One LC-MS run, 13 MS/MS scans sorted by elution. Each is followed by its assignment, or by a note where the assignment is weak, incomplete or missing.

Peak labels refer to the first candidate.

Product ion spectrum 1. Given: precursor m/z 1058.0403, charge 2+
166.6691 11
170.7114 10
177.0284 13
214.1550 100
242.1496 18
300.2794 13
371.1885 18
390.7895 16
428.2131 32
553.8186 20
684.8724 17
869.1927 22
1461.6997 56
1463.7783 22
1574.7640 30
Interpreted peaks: 1461.6997: y13 | 1574.7640: y14 +L | 242.1496: b2 +[Carbamidomethyl]-AI | 371.1885: b3 +E | 428.2131: b4 +G | 214.1550: a2
Potential peptides:
1) [Carbamidomethyl]-AIEGLLSNLDAHSAYLNEK [very low]
Precursor neutral mass: 2114.066 Da

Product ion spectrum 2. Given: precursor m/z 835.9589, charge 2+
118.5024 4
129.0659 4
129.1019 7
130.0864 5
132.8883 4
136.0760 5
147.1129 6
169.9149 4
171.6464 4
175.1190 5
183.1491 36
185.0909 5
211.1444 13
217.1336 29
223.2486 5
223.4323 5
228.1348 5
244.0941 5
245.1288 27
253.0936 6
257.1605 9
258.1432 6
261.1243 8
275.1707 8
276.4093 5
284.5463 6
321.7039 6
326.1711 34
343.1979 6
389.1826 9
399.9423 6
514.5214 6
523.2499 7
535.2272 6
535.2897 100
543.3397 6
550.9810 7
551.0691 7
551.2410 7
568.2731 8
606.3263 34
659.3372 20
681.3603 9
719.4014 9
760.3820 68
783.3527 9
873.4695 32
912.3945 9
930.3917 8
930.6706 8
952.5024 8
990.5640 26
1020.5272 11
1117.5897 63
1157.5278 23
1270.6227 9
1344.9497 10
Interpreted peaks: 147.1129: y1 +K | 275.1707: y2 +Q | 535.2897: y4 +PY | 606.3263: y5 +A | 719.4014: y6 +I | 990.5640: y9 +SAI | 211.1444: b2 +PL | 326.1711: b3 +D | 568.2731: b5 +QN | 681.3603: b6 +L | 952.5024: b9 +SAI | 129.1019: y1-H2O | 130.0864: y1-NH3 | 257.1605: y2-H2O | 258.1432: y2-NH3 | 551.2410: b5-NH3 | 183.1491: a2 | 389.1826: int PYQ | 136.0760: imm(Y)
Potential peptides:
1) PLDQNLSAIIAPYQK [high]
Monoisotopic mass: 1669.9039 Da | Precursor neutral mass: 1669.903 Da | Order not fixed by the main ion series: P1-L2, Q4-N5, S7-I9, P12-Y13

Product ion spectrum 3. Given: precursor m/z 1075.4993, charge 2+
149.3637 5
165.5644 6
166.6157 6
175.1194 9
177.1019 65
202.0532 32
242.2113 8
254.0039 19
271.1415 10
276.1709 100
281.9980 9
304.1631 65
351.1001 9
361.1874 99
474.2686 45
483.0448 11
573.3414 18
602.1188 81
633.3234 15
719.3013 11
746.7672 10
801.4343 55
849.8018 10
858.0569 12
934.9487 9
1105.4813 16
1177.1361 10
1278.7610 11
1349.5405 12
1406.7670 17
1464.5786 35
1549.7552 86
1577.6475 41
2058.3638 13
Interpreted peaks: 175.1194: y1 +R | 633.3234: y5 | 1105.4813: y9 | 1349.5405: y11 +ED | 1464.5786: y12 +D | 1577.6475: y13 +I | 304.1631: b2 +[Carbamidomethyl]-FV | 361.1874: b3 +G | 474.2686: b4 +L | 573.3414: b5 +V | 801.4343: b7 +ID | 177.1019: a1 | 276.1709: a2
Potential peptides:
1) [Carbamidomethyl]-FVGLVIDEDNQDDLTDER [medium]
Precursor neutral mass: 2148.984 Da

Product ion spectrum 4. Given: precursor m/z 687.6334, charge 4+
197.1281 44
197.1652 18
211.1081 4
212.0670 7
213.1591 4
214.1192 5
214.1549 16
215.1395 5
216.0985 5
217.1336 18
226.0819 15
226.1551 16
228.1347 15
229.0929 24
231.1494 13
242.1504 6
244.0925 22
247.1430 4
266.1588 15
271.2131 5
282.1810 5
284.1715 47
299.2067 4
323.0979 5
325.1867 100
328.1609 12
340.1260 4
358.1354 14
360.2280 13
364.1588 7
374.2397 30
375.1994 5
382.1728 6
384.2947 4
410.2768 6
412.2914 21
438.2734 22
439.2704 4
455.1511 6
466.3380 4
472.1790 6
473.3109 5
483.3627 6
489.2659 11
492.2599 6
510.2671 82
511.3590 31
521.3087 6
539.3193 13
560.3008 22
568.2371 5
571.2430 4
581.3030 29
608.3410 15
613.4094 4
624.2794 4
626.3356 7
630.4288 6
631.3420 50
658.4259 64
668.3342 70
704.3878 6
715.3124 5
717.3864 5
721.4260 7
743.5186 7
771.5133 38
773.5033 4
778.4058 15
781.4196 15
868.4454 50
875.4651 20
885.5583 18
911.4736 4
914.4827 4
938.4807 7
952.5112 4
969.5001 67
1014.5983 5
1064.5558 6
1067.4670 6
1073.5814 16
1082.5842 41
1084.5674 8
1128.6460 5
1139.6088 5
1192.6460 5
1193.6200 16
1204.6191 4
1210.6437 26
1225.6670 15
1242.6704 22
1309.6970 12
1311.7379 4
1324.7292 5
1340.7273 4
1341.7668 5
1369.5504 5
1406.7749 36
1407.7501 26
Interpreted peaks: 284.1715: y2 +HK | 510.2671: y4 +PE | 581.3030: y5 +A | 668.3342: y6 +S | 781.4196: y7 +I | 868.4454: y8 +S | 969.5001: y9 +T | 1082.5842: y10 +L | 1210.6437: y11 +Q | 1309.6970: y12 +V | 1406.7749: y13 +P | 299.2067: b2 +[Carbamidomethyl]-KL | 412.2914: b3 +I | 511.3590: b4 +V | 658.4259: b5 +F | 771.5133: b6 +L | 885.5583: b7 +N | 1014.5983: b8 +E | 1128.6460: b9 +N | 1242.6704: b10 +N | 1341.7668: b11 +V | 266.1588: y2-H2O | 492.2599: y4-H2O | 1193.6200: y11-NH3 | 282.1810: b2-NH3 | 1225.6670: b10-NH3 | 1324.7292: b11-NH3 | 271.2131: a2 | 384.2947: a3 | 483.3627: a4 | 630.4288: a5 | 743.5186: a6 | 197.1281: int VP | 213.1591: int IV | 214.1192: int NV | 214.1549: int QL-CO | 215.1395: int LT | 216.0985: int NE-CO | 226.0819: int NE-H2O | 228.1347: int LN | 229.0929: int NN | 242.1504: int QL | 244.0925: int NE | 247.1430: int VF | 325.1867: int PVQ | 328.1609: int NNV | 340.1260: int NEN-H2O | 358.1354: int NEN | 360.2280: int IVF | 364.1588: int PEH | 375.1994: int FLN | 438.2734: int PVQL | 472.1790: int NENN | 473.3109: int LIVF | 539.3193: int PVQLT | 439.2704: int PVQL 13C
Potential peptides:
1) [Carbamidomethyl]-KLIVFLNENNVPVQLTSISAPEHK [low]
2) K[Carbamidomethyl]LIVFLNENNVPVQLTSISAPEHK [very low]
The site of the modification is ambiguous.
Precursor neutral mass: 2746.504 Da

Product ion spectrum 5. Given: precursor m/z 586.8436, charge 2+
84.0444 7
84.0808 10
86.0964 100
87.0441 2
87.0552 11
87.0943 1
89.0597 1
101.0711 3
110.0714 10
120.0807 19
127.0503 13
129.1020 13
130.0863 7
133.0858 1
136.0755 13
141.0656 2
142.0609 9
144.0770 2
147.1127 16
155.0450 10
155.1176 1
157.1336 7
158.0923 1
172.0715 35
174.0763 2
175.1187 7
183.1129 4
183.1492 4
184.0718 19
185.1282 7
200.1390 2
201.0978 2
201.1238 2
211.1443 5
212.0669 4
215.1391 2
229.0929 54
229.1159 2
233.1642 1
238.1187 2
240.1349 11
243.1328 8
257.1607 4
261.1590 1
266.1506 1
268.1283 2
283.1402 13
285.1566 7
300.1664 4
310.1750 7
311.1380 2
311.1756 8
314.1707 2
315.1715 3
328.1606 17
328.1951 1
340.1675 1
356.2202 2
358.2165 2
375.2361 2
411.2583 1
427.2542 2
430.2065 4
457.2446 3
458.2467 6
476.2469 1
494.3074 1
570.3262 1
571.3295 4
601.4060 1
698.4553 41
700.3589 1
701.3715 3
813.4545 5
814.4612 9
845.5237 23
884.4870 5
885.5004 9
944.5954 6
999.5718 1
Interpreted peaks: 175.1187: y1 +R | 375.2361: y3 +SL | 601.4060: y5 +LI | 698.4553: y6 +P | 845.5237: y7 +F | 944.5954: y8 +V | 229.0929: b2 +[Carbamidomethyl]-GN | 328.1606: b3 +V | 158.0923: y1-NH3 | 212.0669: b2-NH3 | 311.1380: b3-NH3 | 87.0552: a1 | 201.0978: a2 | 300.1664: a3 | 183.1129: int IS-H2O | 183.1492: int PL-CO | 201.1238: int IS | 211.1443: int PL | 358.2165: int FPL | 411.2583: int PLIS | 458.2467: int NVFP | 86.0964: imm(L/I) | 120.0807: imm(F)
Potential peptides:
1) [Carbamidomethyl]-GNVFPLISLR [medium]
Precursor neutral mass: 1171.673 Da

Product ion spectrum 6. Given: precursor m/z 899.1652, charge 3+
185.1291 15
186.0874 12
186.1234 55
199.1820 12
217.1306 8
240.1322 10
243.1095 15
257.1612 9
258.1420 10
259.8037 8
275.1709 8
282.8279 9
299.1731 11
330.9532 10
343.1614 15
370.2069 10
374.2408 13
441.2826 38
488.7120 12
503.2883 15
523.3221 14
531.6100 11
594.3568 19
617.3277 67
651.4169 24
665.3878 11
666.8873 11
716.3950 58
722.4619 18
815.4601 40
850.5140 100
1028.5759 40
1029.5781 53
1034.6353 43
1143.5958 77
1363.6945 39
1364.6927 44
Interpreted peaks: 275.1709: y2 +QK | 374.2408: y3 +V | 503.2883: y4 +E | 617.3277: y5 +N | 716.3950: y6 +V | 815.4601: y7 +V | 1028.5759: y10 +GGV | 1143.5958: y11 +D | 1363.6945: y13 +GY | 441.2826: b4 | 651.4169: b6 +PL | 722.4619: b7 +A | 850.5140: b8 +Q | 1034.6353: b10 +IA | 257.1612: y2-H2O | 258.1420: y2-NH3 | 185.1291: int LA | 186.0874: int NA | 243.1095: int NAG | 299.1731: int AIN | 343.1614: int VNE | 370.2069: int AINA | 523.3221: int PLAQI | 594.3568: int PLAQIA | 1364.6927: y13 13C
Potential peptides:
1) [Carbamidomethyl]-AIKAPLAQIAINAGYDGGVVVNEVQK [low]
2) AIK[Carbamidomethyl]APLAQIAINAGYDGGVVVNEVQK [very low]
The site of the modification is ambiguous.
Precursor neutral mass: 2694.474 Da

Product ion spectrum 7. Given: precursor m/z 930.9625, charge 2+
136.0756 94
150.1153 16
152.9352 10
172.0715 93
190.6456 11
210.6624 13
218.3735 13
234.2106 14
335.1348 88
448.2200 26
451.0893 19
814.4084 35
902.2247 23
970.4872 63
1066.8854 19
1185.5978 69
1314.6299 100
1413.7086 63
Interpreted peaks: 814.4084: y6 | 970.4872: y8 +GV | 1185.5978: y10 +SQ | 1314.6299: y11 +E | 1413.7086: y12 +V | 172.0715: b2 +[Carbamidomethyl]-GG | 335.1348: b3 +Y | 448.2200: b4 +I | 136.0756: imm(Y)
Potential peptides:
1) [Carbamidomethyl]-GGYIVESQGVEYFLSR [very low]
Precursor neutral mass: 1859.910 Da

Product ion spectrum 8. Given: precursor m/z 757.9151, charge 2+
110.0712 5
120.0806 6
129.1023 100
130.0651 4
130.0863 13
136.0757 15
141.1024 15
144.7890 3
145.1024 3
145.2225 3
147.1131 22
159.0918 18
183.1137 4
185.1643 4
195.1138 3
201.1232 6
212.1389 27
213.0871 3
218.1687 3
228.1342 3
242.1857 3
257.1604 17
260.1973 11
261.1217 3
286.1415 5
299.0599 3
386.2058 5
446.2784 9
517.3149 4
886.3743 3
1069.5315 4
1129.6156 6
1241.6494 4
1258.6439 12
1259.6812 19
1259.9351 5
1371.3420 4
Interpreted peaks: 147.1131: y1 +K | 260.1973: y2 +I | 446.2784: y3 +W | 517.3149: y4 +A | 1129.6156: y10 | 1258.6439: y11 +E | 257.1604: b2 +[Carbamidomethyl]-AK | 386.2058: b3 +E | 129.1023: y1-H2O | 130.0863: y1-NH3 | 242.1857: y2-H2O | 1241.6494: y11-NH3 | 286.1415: int GLD | 159.0918: imm(W)
Potential peptides:
1) [Carbamidomethyl]-AKEGLDDVIAWIK [medium]
2) AK[Carbamidomethyl]EGLDDVIAWIK [very low]
The site of the modification is ambiguous.
Precursor neutral mass: 1513.816 Da

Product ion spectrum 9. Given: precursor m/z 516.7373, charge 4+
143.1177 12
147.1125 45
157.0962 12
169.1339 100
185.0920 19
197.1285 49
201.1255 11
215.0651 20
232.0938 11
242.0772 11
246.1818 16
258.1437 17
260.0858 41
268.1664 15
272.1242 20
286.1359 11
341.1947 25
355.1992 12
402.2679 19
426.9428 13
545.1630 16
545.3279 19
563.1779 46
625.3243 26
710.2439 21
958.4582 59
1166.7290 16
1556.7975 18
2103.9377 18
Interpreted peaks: 147.1125: y1 +K | 341.1947: y3 +HG | 625.3243: y5 +FH | 958.4582: y8 +AFD | 260.0858: b2 +[Carbamidomethyl]-DS | 563.1779: b5 +MGD | 710.2439: b6 +F | 242.0772: b2-H2O | 545.1630: b5-H2O | 232.0938: a2 | 157.0962: int SP-CO | 169.1339: int PV-CO | 185.0920: int SP | 197.1285: int PV | 201.1255: int LS | 268.1664: int PVA | 355.1992: int SPVA
Potential peptides:
1) [Carbamidomethyl]-DSMGDFLSPVAFDFHHGK [very low]
Precursor neutral mass: 2062.920 Da

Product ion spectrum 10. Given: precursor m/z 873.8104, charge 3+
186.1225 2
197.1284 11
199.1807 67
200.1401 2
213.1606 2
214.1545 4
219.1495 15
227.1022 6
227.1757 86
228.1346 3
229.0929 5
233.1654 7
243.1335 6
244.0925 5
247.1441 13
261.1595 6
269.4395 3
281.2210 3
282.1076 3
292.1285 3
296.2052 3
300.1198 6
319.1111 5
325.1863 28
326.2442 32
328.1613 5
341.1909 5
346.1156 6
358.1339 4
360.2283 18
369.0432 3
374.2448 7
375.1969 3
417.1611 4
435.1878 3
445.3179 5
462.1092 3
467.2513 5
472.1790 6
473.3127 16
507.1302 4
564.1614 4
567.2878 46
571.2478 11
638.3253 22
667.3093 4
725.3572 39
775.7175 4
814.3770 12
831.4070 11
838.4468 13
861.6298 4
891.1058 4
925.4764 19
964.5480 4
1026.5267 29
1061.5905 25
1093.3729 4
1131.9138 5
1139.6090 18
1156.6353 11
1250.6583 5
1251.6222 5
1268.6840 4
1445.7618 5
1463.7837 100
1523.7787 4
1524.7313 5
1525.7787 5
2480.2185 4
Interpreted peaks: 341.1909: y2 +H[Carbamidomethyl]K | 567.2878: y4 +PE | 638.3253: y5 +A | 725.3572: y6 +S | 838.4468: y7 +I | 925.4764: y8 +S | 1026.5267: y9 +T | 1139.6090: y10 +L | 1463.7837: y13 +PVQ | 227.1757: b2 +LI | 326.2442: b3 +V | 473.3127: b4 +F | 1156.6353: b10 | 1445.7618: y13-H2O | 199.1807: a2 | 445.3179: a4 | 197.1284: int VP | 200.1401: int LN-CO | 213.1606: int IV | 219.1495: int VF-CO | 227.1022: int PE | 228.1346: int LN | 229.0929: int NN | 233.1654: int FL-CO | 244.0925: int NE | 247.1441: int VF | 261.1595: int FL | 325.1863: int PVQ | 328.1613: int NNV | 358.1339: int NEN | 360.2283: int IVF | 375.1969: int FLN | 472.1790: int NENN
Potential peptides:
1) LIVFLNENNVPVQLTSISAPEH[Carbamidomethyl]K [medium]
Precursor neutral mass: 2618.409 Da

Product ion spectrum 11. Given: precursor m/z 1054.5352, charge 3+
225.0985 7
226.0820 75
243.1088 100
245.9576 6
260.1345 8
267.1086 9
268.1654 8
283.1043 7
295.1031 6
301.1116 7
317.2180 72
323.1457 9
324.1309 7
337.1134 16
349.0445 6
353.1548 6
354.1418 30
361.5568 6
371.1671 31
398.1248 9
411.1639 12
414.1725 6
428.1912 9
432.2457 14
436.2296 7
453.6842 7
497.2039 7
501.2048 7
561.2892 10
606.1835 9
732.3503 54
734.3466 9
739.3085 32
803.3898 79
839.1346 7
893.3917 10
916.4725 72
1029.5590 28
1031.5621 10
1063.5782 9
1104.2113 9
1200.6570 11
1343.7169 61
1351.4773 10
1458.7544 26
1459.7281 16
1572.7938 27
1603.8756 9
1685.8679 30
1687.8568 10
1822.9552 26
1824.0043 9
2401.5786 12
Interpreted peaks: 317.2180: y3 +GIK | 432.2457: y4 +D | 561.2892: y5 +E | 732.3503: y7 +GN | 803.3898: y8 +A | 916.4725: y9 +I | 1029.5590: y10 +I | 1343.7169: y14 | 1458.7544: y15 +N[Deamidated] | 1572.7938: y16 +N | 1685.8679: y17 +L | 226.0820: b2-H2O | 354.1418: b3-H2O | 411.1639: b4-H2O | 739.3085: b7-NH3 | 243.1088: int AGN | 283.1043: int GNE-H2O | 301.1116: int GNE | 323.1457: int NAH | 414.1725: int QGNN | 428.1912: int QQGN | 436.2296: int INAH
Potential peptides:
1) DQQGNNVATLINAHLNN[Deamidated]GSGLIIAGNEDGIK [fairly high]
Monoisotopic mass: 3160.5749 Da | Precursor neutral mass: 3160.584 Da | Order not fixed by the main ion series: D1-H14, G18-L21, G25-N26, G29-K31

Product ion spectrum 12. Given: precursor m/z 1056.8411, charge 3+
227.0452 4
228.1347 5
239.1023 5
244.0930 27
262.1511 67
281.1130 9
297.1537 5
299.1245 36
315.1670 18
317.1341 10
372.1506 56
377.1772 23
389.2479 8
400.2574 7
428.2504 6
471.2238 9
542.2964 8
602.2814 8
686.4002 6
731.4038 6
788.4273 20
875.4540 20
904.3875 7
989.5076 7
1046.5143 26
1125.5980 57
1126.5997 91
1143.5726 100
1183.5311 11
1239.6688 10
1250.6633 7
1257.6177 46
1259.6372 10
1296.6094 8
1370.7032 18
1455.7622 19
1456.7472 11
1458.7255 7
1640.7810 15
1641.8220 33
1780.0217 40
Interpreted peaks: 262.1511: y2 +SR | 377.1772: y3 +D | 731.4038: y7 | 788.4273: y8 +G | 875.4540: y9 +S | 989.5076: y10 +N | 1046.5143: y11 +G | 1143.5726: y12 +P | 1257.6177: y13 +N | 1370.7032: y14 +I | 315.1670: b4 | 428.2504: b5 +I | 542.2964: b6 +N | 1183.5311: b11 | 1296.6094: b12 +I | 297.1537: b4-H2O | 400.2574: a5 | 228.1347: int IN
Potential peptides:
1) SGIGINSYEN[Deamidated]FIQTDASINPGNSGGALIDSR [medium]
2) SGIGIN[Deamidated]SYENFIQTDASINPGNSGGALIDSR [very low]
The site of the modification is ambiguous.
Precursor neutral mass: 3167.501 Da

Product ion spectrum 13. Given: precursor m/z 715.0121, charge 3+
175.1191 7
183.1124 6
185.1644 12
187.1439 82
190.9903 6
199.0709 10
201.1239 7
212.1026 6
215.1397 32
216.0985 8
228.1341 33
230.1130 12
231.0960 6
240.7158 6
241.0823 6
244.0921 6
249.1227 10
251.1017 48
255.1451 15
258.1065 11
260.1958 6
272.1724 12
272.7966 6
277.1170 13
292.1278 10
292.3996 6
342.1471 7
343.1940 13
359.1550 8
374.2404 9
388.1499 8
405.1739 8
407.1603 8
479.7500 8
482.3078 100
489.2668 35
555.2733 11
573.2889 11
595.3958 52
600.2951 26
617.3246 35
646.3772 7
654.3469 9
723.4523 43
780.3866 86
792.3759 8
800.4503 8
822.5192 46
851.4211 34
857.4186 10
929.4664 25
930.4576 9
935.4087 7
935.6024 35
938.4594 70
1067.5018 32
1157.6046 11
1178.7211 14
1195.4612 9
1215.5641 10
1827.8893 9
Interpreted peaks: 260.1958: y2 +LK | 374.2404: y3 +N | 489.2668: y4 +N[Deamidated] | 617.3246: y5 +Q | 780.3866: y6 +Y | 851.4211: y7 +A | 938.4594: y8 +S | 1067.5018: y9 +E | 215.1397: b2 +TL | 343.1940: b3 +Q | 573.2889: b5 +TE | 929.4664: b8 +VQE | 600.2951: y5-NH3 | 555.2733: b5-H2O | 654.3469: b6-H2O | 187.1439: a2 | 212.1026: int QT-H2O | 216.0985: int QN[Deamidated]-CO | 228.1341: int VQ | 230.1130: int QT | 231.0960: int TE | 244.0921: int QN[Deamidated] | 249.1227: int EF-CO | 258.1065: int QE | 277.1170: int EF | 292.1278: int YQ | 359.1550: int QTE | 405.1739: int QEF | 407.1603: int YQN[Deamidated] | 930.4576: b8 13C
Potential peptides:
1) TLQTEVQEFESAYQN[Deamidated]NLK [fairly high]
2) TLQTEVQEFESAYQNN[Deamidated]LK [very low]
The site of the modification is ambiguous.
Monoisotopic mass: 2142.0117 Da | Precursor neutral mass: 2142.014 Da | Order not fixed by the main ion series: T1-L2, T4-E5, V6-E8, L17-K18

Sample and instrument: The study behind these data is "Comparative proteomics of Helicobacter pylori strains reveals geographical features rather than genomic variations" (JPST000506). Sample conditions: organism: Helicobacter pylori. Peptides were produced with trypsin as the protease.